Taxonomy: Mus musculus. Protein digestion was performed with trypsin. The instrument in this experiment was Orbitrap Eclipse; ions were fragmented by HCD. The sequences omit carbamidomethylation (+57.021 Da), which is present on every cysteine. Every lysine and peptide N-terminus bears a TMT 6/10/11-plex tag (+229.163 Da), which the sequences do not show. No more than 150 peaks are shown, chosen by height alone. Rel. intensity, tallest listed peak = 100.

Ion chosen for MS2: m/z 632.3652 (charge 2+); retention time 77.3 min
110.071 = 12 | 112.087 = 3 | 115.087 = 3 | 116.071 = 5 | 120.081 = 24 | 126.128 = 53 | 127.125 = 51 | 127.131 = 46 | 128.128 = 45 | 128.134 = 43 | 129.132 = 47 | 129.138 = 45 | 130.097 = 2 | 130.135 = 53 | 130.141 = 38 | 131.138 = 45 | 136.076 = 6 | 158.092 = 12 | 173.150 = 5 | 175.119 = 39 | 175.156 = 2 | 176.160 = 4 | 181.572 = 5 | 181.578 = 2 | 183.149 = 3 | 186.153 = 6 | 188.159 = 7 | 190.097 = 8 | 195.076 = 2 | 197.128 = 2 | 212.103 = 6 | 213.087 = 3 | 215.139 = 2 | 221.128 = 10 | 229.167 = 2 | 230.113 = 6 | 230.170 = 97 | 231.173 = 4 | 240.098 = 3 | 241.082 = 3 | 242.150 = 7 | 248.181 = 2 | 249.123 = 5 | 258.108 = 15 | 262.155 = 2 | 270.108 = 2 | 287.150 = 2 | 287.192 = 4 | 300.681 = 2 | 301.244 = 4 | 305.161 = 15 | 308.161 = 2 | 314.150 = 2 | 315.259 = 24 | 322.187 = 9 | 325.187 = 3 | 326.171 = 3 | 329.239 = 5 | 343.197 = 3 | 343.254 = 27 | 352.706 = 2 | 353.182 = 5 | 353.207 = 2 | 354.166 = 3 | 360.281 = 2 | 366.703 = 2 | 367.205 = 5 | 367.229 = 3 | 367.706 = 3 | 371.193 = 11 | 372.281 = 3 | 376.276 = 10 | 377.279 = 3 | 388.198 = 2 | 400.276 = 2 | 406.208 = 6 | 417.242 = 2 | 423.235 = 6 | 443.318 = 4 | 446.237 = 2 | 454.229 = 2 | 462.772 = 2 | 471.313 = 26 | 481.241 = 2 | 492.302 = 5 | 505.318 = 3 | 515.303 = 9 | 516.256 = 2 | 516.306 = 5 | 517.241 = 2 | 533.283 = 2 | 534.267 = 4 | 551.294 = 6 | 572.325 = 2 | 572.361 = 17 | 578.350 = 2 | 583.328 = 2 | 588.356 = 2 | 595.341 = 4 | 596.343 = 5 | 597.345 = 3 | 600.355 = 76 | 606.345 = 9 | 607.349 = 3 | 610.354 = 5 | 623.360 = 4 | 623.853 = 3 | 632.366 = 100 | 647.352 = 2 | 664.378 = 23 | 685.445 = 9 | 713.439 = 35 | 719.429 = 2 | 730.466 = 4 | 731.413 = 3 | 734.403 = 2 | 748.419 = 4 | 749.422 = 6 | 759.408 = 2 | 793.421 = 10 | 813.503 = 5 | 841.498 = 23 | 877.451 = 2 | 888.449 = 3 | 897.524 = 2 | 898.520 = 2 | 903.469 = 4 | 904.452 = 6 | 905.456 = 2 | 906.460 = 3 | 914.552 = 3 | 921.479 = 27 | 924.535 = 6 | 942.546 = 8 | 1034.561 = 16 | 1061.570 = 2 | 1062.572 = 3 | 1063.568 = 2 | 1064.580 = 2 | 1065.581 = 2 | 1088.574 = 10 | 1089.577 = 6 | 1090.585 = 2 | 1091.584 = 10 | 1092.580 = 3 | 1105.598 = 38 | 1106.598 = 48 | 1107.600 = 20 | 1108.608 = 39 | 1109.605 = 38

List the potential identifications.
1. IQEIQTFR (0.99)

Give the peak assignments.
112.087 is Imm-R-NH3, 120.081 is Imm-F, 126.128 is reporter, 127.125 is reporter, 127.131 is reporter, 128.128 is reporter, 128.134 is reporter, 129.132 is reporter, 129.138 is reporter, 130.135 is reporter, 130.141 is reporter, 131.138 is reporter, 158.092 is y1-NH3, 175.119 is y1, 212.103 is int QT-H2O, 221.128 is int TF-CO, 230.113 is int QT, 230.170 is tag ion, 231.173 is tag ion iso1, 240.098 is int QE-H2O, 242.150 is int IQ, 249.123 is int TF, 258.108 is int QE, 305.161 is y2-NH3, 315.259 is a1, 322.187 is y2, 325.187 is int IQT-H2O, 343.197 is int IQT, 343.254 is b1, 353.182 is int QEI-H2O, 371.193 is int QEI, 406.208 is y3-NH3, 423.235 is y3, 443.318 is a2, 471.313 is b2, 533.283 is y4-H2O, 534.267 is y4-NH3, 551.294 is y4, 572.361 is a3, 583.328 is b3-NH3, 600.355 is b3, 623.360 is precursor-H2O(2+), 623.853 is precursor-NH3(2+), 632.366 is precursor(2+), 647.352 is y5-NH3, 664.378 is y5, 685.445 is a4, 713.439 is b4, 793.421 is y6, 813.503 is a5, 841.498 is b5, 903.469 is y7-H2O, 904.452 is y7-NH3, 905.456 is y7-NH3 iso1, 914.552 is a6, 921.479 is y7, 924.535 is b6-H2O, 942.546 is b6